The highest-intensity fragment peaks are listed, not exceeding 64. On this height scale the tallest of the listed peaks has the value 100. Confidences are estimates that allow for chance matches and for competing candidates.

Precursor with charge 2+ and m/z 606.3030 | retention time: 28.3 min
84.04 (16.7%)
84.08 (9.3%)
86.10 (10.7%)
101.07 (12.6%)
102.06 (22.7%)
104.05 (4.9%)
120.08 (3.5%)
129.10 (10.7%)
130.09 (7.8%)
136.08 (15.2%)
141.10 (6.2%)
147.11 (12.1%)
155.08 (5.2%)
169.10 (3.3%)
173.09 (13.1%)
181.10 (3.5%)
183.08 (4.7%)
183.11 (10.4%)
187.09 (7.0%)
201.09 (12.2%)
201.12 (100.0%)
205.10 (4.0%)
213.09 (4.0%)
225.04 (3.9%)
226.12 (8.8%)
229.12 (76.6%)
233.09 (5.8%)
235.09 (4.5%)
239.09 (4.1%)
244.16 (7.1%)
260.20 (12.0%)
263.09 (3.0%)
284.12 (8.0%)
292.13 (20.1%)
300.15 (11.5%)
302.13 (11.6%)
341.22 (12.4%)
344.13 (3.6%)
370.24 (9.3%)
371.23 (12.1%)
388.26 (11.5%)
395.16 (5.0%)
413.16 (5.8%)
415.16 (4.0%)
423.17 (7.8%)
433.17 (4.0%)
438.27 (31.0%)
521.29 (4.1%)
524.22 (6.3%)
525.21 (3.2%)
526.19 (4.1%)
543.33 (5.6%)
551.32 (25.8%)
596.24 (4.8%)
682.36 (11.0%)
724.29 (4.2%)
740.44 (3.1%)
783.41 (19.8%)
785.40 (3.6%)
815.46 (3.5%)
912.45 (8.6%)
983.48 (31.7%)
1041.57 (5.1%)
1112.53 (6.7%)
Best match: VEAETMYQIK 99%
Modifications: none | Molecular formula: C53H86N12O18S | Monoisotopic mass: 1210.5904 Da | Mass error: +0.9 ppm | Explained intensity: 76% | Precursor neutral mass: 1210.591 Da | Stretches of unproven order: none
Peak identities:
84.04 (16.7%) [immonium E-H2O]
84.08 (9.3%) [immonium K-NH3]
86.10 (10.7%) [immonium L/I]
101.07 (12.6%) [immonium Q]
102.06 (22.7%) [immonium E]
104.05 (4.9%) [immonium M]
120.08 (3.5%) [none]
129.10 (10.7%) [y1-H2O]
130.09 (7.8%) [y1-NH3]
136.08 (15.2%) [immonium Y]
141.10 (6.2%) [none]
147.11 (12.1%) [y1]
155.08 (5.2%) [none]
169.10 (3.3%) [none]
173.09 (13.1%) [EA-CO internal]
181.10 (3.5%) [none]
183.08 (4.7%) [EA-H2O internal]
183.11 (10.4%) [none]
187.09 (7.0%) [none]
201.09 (12.2%) [EA internal]
201.12 (100.0%) [a2]
205.10 (4.0%) [TM-CO internal]
213.09 (4.0%) [none]
225.04 (3.9%) [none]
226.12 (8.8%) [none]
229.12 (76.6%) [b2]
233.09 (5.8%) [TM internal]
235.09 (4.5%) [none]
239.09 (4.1%) [none]
244.16 (7.1%) [none]
260.20 (12.0%) [y2]
263.09 (3.0%) [none]
284.12 (8.0%) [AET-H2O internal]
292.13 (20.1%) [YQ internal]
300.15 (11.5%) [b3]
302.13 (11.6%) [AET internal]
341.22 (12.4%) [none]
344.13 (3.6%) [none]
370.24 (9.3%) [y3-H2O]
371.23 (12.1%) [y3-NH3]
388.26 (11.5%) [y3]
395.16 (5.0%) [none]
413.16 (5.8%) [none]
415.16 (4.0%) [none]
423.17 (7.8%) [MYQ internal]
433.17 (4.0%) [AETM internal]
438.27 (31.0%) [none]
521.29 (4.1%) [none]
524.22 (6.3%) [TMYQ internal]
525.21 (3.2%) [none]
526.19 (4.1%) [none]
543.33 (5.6%) [none]
551.32 (25.8%) [y4]
596.24 (4.8%) [none]
682.36 (11.0%) [y5]
724.29 (4.2%) [none]
740.44 (3.1%) [none]
783.41 (19.8%) [y6]
785.40 (3.6%) [none]
815.46 (3.5%) [none]
912.45 (8.6%) [y7]
983.48 (31.7%) [y8]
1041.57 (5.1%) [none]
1112.53 (6.7%) [y9]

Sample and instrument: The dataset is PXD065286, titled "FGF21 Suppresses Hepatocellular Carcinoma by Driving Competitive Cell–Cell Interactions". The biological source of the sample is Canis lupus familiaris. Protease: trypsin. Instrument of acquisition: Q Exactive.